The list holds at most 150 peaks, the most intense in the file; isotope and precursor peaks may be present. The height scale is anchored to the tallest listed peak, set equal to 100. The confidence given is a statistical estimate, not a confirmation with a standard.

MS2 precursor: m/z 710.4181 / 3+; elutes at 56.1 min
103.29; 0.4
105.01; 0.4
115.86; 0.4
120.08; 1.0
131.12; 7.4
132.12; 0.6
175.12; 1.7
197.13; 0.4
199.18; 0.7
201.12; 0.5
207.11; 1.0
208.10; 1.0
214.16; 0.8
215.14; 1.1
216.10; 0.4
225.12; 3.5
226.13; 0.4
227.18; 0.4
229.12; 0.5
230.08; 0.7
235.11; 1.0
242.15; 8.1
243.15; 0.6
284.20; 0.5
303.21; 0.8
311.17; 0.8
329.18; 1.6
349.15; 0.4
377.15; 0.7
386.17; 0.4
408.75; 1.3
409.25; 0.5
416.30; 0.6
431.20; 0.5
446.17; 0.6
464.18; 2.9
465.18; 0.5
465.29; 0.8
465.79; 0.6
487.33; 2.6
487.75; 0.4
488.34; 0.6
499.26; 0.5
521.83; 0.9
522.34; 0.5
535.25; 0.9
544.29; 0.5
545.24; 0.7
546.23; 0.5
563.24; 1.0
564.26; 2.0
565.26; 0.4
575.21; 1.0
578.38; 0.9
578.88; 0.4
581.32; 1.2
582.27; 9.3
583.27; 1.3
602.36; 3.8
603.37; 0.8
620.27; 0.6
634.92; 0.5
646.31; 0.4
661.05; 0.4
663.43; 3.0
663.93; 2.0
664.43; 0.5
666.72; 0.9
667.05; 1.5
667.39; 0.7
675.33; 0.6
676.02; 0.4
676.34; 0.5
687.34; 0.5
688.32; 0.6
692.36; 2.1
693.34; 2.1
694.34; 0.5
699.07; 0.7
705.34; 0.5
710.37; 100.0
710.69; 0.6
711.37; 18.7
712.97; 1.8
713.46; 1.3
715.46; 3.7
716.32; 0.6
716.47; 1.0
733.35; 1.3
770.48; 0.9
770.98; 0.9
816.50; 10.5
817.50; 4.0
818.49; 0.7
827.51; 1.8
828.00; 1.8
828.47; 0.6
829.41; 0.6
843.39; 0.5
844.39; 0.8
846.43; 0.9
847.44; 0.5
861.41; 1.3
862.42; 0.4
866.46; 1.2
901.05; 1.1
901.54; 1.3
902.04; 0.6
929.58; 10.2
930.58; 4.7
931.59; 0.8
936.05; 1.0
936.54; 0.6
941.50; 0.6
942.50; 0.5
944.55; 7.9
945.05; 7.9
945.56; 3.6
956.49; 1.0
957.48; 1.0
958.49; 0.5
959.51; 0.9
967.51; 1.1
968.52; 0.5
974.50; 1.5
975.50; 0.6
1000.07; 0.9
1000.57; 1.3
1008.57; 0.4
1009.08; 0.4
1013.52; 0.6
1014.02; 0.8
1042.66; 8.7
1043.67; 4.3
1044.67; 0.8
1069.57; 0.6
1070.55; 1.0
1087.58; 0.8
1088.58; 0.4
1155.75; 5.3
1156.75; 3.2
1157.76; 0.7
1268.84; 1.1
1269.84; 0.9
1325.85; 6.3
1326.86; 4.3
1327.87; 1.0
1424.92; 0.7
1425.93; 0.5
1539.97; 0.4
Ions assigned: y1 at 175.12 | y2 at 303.21 | y3 at 416.30 | y4 at 487.33 | y5 at 602.36 | y6 at 715.46 | y7 at 816.50 | y7++ at 408.75 | y8 at 929.58 | y8++ at 465.29 | y9 at 1042.66 | y9++ at 521.83 | y10 at 1155.75 | y10++ at 578.38 | y11 at 1268.84 | y11++ at 634.92 | y12 at 1325.85 | y12++ at 663.43 | y13 at 1424.92 | y13++ at 712.97 | y14++ at 770.48 | y15++ at 827.51 | y16++ at 901.05 | y17++ at 944.55 | y18++ at 1008.57 | b2 at 242.15 | b3 at 329.18 | b8 at 861.41 | b9 at 974.50 | b10 at 1087.58 | y15-H2O++ at 818.49 | y17-NH3++ at 936.05 | y18-NH3++ at 1000.07 | b2-NH3 at 225.12 | b3-H2O at 311.17 | b8-H2O at 843.39 | b8-NH3 at 844.39 | b9-H2O at 956.49 | b9-NH3 at 957.48 | b10-H2O at 1069.57 | b10-NH3 at 1070.55 | a2 at 214.16 | int(LT-H2O) at 197.13 | int(LL-CO) at 199.18 | int(ID-CO) at 201.12 | int(SF-CO) at 207.11 | int(LT) at 215.14 | int(QS) at 216.10 | int(LL) at 227.18 | int(ID) at 229.12 | int(ND) at 230.08 | int(SF) at 235.11 | int(GLL) at 284.20 | int(SFN) at 349.15 | int(FND) at 377.15 | int(NDVG) at 386.17 | int(SFND) at 464.18 | immonium F at 120.08 | b2-NH3 13C at 226.13 | b2 13C at 243.15 | y7++ 13C at 409.25 | int(SFND) 13C at 465.18 | y8++ 13C at 465.79 | y4 13C at 488.34 | y9++ 13C at 522.34 | y10++ 13C at 578.88 | y5 13C at 603.37 | y12++ 13C at 663.93 | y12++ 13C2 at 664.43 | y13++ 13C at 713.46 | y14++ 13C at 770.98 | y7 13C at 817.50 | b8 13C at 862.42 | y8 13C at 930.58 | y8 13C2 at 931.59 | y17-NH3++ 13C at 936.54 | y17++ 13C at 945.05 | y17++ 13C2 at 945.56 | b9-NH3 13C at 958.49 | b9 13C at 975.50 | y18-NH3++ 13C at 1000.57 | y18++ 13C at 1009.08 | y9 13C at 1043.67 | y9 13C2 at 1044.67 | b10 13C at 1088.58 | y10 13C at 1156.75 | y10 13C2 at 1157.76 | y11 13C at 1269.84 | y12 13C at 1326.86 | y12 13C2 at 1327.87 | y13 13C at 1425.93
Interpretation: LQSFNDVGLLLLTIDALKR
Reliability: 0.99
Modifications: none
Intensity explained: 48%
Protein: Ribose-phosphate pyrophosphokinase (Celly_1697, F0RAW5)
Location: 50-68
Stretches of unproven order: none

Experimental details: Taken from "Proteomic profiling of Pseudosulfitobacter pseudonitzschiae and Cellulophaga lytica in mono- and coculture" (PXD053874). Species in the dataset: Cellulophaga lytica and Pseudosulfitobacter pseudonitzschiae. Conditions of this sample: material: cells from agar colonies; medium: RMAR agar (1.2% agar). Protein digestion was performed with trypsin. Run on Orbitrap Exploris 480, fragmented with HCD.